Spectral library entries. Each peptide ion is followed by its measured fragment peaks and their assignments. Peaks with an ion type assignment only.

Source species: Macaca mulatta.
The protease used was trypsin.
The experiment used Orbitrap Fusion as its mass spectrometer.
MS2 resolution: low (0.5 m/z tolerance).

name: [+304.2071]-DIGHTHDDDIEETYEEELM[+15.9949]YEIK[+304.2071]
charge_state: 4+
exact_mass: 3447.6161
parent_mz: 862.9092
MZ             Intensity [%]  label
============================================
451.35         36.1           y1
452.35         9.3            y1 isotope
564.42         32.8           y2
693.48         15.9           y3
694.56         4.3            y3 isotope
776.85         3.5            b11^2
778.83         15.0           b17^3
816.05         10.9           b18^3
856.52         6.5            y4
919.61         25.3           b20^3
956.76         10.2           b21-H2O^3
962.68         100.0          b21^3
1000.15        42.3           b22^3
1038.08        2.3            b15^2
1223.68        3.9            b18^2
Certainty: very strong, 99%

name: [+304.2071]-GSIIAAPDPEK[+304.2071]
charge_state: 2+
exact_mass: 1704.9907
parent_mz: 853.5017
MZ             Intensity [%]  label
============================================
449.34         3.3            b2
451.33         8.5            y1
534.39         3.2            a3
562.40         10.9           b3
647.53         2.1            a4
675.49         16.6           b4
677.45         100.0          y3
678.53         14.2           y3 isotope
746.52         20.0           b5
747.53         3.6            b5 isotope
817.55         45.6           b6
844.62         4.3            precursor-H2O^2
889.63         34.4           y5
890.53         8.2            y5 isotope
960.51         5.9            y6
961.56         3.9            y6 isotope
1029.71        68.7           b8
1030.69        18.1           b8 isotope
1031.63        10.3           y7
1144.69        8.4            y8
1255.74        4.8            b10
1257.90        3.2            y9
Certainty: very strong, 99%

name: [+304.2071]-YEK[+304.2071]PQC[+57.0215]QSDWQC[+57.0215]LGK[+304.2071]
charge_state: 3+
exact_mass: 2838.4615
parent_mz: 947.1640
MZ             Intensity [%]  label
============================================
468.32         12.7           b1
508.38         58.9           y2
515.36         20.9           b3^2
597.33         19.8           b2
621.45         30.9           y3
622.37         12.4           y3 isotope
627.86         13.8           b5^2
771.96         16.9           b7^2
781.52         60.6           y4
782.50         24.7           y4 isotope
815.48         13.8           b8^2
873.01         96.3           b9^2
892.62         21.6           y5-NH3
906.11         14.9           y12^2
909.61         22.5           y5
966.01         18.1           b10^2
1029.62        25.4           b3
1030.09        57.0           b11^2
1095.67        100.0          y6
1096.61        40.0           y6 isotope
1110.13        27.5           b12^2
1122.15        21.0           y13^2
1166.65        22.7           b13^2
1195.20        15.6           b14^2
1210.71        17.4           y7
1211.69        12.4           y7 isotope
1297.69        19.2           y8
1810.98        19.1           y12
1812.02        14.4           y12 isotope
Certainty: very strong, 99%